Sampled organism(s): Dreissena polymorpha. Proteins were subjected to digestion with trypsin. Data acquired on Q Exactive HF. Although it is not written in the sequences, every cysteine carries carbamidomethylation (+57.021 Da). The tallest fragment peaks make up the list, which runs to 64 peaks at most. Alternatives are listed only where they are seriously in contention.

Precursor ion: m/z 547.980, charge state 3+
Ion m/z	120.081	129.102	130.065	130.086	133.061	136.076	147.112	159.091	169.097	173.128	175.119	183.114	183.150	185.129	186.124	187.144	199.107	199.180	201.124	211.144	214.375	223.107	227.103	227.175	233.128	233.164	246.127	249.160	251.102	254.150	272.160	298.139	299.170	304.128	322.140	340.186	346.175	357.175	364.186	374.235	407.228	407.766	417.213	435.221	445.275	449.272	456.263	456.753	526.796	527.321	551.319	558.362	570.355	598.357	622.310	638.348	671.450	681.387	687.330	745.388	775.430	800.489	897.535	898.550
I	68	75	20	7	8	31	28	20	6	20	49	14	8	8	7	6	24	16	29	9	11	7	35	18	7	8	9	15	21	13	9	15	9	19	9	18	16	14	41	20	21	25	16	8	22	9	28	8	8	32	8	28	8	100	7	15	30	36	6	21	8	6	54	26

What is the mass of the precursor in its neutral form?
Evaluating 3 × (m/z − 1.00728) gives 1640.918 Da.

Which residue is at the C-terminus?
Lysine [K].

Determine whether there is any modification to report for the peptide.
Yes, the peptide carries oxidation on M7.

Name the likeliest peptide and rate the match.
KLVDAAM(+15.99)PELLANIK [firm, 99%]

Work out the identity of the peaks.
147.11 = y1, 374.24 = y3, 445.28 = y4, 558.36 = y5, 671.45 = y6, 800.49 = y7, 897.54 = y8, 449.27 = y8²⁺, 527.32 = b5, 598.36 = b6, 745.39 = b7, 129.10 = y1-H2O, 130.09 = y1-NH3, 681.39 = b7-CH4SO, 299.17 = internal-LAN, 340.19 = internal-PEL, 357.18 = internal-VDAA, 638.35 = internal-PELLAN